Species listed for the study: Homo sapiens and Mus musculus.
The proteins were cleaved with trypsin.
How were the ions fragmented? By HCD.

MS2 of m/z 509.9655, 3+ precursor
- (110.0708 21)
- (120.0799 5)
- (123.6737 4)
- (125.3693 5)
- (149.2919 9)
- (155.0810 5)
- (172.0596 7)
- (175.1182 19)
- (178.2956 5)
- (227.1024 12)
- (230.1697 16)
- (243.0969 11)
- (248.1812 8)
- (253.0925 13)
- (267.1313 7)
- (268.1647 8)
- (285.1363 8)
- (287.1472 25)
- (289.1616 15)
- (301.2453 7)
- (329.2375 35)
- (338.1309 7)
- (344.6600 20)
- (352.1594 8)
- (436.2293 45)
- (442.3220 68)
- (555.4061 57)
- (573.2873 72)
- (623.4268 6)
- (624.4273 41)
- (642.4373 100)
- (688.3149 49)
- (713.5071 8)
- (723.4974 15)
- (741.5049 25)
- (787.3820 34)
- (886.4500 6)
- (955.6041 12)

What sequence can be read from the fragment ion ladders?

Precursor (3+) at m/z 509.9655: neutral mass 1526.875 Da.

From a start of water plus a proton (19.018), the y ions read from the C-terminal end:
y1 175.1182: +156.1004 = R
y2 289.1616: +114.0434 = N
y3 436.2293: +147.0677 = F
y4 573.2873: +137.0580 = H
y5 688.3149: +115.0276 = D
y6 787.3820: +99.0671 = V
y7 886.4500: +99.0680 = V
From the last y ion to the whole peptide (MH+): 641.43 = a stretch that the mass alone does not identify

Beginning at a proton (1.007), read the b ions from the N-terminus:
b1 329.2375: +328.2302 = V with the terminal +229.16
b2 442.3220: +113.0845 = L/I
b3 555.4061: +113.0841 = L/I
b4 642.4373: +87.0312 = S
b5 741.5049: +99.0676 = V
b7 955.6041: +214.0992 = a gap (could be D + V, in either order)

Peptide matched to the spectrum: [+229.1629]-VLLSVVDHFNR, computed mass 1526.877 Da. Note that the steps do not separate L from I.

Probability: 0.99
Identified fragments:
mz,ion
642.4373,b4+
573.2873,y4+
442.3220,b2+
555.4061,b3+
688.3149,y5+
436.2293,y3+
624.4273,b4-H2O+
329.2375,b1+
787.3820,y6+
287.1472,y4++
741.5049,b5+
110.0708,immonium H
344.6600,y5++
175.1182,y1+
230.1697,tag ion
289.1616,y2+
723.4974,b5-H2O+
253.0925,int. DH
955.6041,b7+
713.5071,a5+
352.1594,int. VDH
285.1363,int. HF
301.2453,a1+
886.4500,y7+
120.0799,immonium F